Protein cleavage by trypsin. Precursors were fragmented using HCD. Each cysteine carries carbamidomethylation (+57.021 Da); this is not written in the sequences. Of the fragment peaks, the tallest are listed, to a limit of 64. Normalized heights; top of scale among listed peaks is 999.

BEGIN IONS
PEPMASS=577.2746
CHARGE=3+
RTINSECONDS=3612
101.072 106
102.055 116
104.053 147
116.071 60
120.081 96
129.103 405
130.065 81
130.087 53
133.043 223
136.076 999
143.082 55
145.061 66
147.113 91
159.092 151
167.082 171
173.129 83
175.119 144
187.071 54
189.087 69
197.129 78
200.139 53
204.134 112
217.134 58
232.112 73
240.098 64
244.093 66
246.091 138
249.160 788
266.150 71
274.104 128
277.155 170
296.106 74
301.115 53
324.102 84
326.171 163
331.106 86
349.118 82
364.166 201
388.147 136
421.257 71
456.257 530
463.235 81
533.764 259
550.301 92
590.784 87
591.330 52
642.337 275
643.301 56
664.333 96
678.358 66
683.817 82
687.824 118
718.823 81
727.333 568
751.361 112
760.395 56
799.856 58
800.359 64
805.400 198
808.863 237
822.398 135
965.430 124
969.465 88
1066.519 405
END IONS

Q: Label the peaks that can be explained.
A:
| m/z | ion |
|---|---|
| 147.113 | y1 +K |
| 204.134 | y2 +G |
| 364.166 | y3 +C |
| 463.235 | y4 +V |
| 591.330 | y5 +K |
| 751.361 | y6 +C |
| 822.398 | y7 +A |
| 969.465 | y8 +F |
| 1066.519 | y9 +P |
| 533.764 | y9^2+ |
| 590.784 | y10^2+ +N |
| 727.333 | y13^2+ +SGE |
| 808.863 | y14^2+ +Y |
| 277.155 | b2 +IY |
| 129.103 | y1-18 |
| 130.087 | y1-17 |
| 718.823 | y13-17^2+ |
| 799.856 | y14-18^2+ |
| 800.359 | y14-17^2+ |
| 249.160 | a2 |
| 145.061 | int(SG) |
| 187.071 | int(GE) |
| 244.093 | int(EN) |
| 274.104 | int(SGE) |
| 301.115 | int(GEN) |
| 388.147 | int(SGEN) |
| 102.055 | imm E |
| 120.081 | imm F |
| 133.043 | imm C(cam) |
| 136.076 | imm Y |

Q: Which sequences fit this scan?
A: IYSGENPFACKVCGK
Confidence: 99%

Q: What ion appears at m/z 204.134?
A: Identity of m/z 204.134: y2 - the last 2 residues (GK), charge 1+.

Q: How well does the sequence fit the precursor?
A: Referenced to the computed m/z of 577.2727, the error is +3.2 ppm.